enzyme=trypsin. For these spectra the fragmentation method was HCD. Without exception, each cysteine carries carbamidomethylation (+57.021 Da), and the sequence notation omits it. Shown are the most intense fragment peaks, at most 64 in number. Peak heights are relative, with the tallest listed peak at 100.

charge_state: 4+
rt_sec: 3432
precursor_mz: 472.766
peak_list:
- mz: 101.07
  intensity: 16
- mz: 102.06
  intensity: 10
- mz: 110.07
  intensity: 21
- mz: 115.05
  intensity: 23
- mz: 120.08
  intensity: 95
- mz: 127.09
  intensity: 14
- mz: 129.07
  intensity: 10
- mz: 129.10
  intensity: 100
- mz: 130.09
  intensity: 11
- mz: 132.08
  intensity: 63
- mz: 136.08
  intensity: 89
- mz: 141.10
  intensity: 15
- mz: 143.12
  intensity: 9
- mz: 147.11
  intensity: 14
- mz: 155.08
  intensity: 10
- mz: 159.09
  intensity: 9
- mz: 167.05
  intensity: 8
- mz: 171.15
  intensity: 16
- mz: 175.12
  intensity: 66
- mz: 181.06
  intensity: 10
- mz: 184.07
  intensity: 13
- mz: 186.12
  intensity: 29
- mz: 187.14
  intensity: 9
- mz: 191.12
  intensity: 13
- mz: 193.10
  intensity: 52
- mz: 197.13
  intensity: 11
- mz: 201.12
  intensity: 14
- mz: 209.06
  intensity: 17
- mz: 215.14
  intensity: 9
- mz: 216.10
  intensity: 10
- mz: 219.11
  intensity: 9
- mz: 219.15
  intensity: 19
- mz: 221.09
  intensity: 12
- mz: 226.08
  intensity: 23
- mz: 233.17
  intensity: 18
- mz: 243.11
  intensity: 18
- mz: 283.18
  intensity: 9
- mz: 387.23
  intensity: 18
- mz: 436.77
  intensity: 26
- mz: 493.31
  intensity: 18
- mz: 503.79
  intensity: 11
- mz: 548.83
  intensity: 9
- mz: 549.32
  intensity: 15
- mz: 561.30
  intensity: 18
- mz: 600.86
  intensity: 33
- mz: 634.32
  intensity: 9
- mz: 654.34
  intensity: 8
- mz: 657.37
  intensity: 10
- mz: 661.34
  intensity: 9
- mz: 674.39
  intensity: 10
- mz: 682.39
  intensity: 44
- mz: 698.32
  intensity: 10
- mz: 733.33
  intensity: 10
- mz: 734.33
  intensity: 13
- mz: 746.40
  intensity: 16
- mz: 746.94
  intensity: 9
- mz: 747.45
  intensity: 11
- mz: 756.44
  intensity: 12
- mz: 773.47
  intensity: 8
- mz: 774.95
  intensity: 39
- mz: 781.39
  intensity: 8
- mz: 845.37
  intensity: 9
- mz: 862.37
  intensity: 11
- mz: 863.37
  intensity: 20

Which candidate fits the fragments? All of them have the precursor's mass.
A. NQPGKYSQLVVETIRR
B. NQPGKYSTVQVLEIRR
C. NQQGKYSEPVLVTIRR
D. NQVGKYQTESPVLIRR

The answer is A. Number of matched b and y ions: 10 for A, 6 for B, 3 for C and 3 for D.

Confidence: 99%
Matched peaks:
101.07 immonium Q
102.06 immonium E
136.08 immonium Y
175.12 y1
226.08 b2-NH3
243.11 b2
283.18 int(PGK)
387.23 y6++
436.77 y7++
493.31 y8++
548.83 y9-NH3++
600.86 y10++
657.37 y5-NH3
674.39 y5
682.39 y11++
756.44 y6-NH3
773.47 y6
774.95 y13++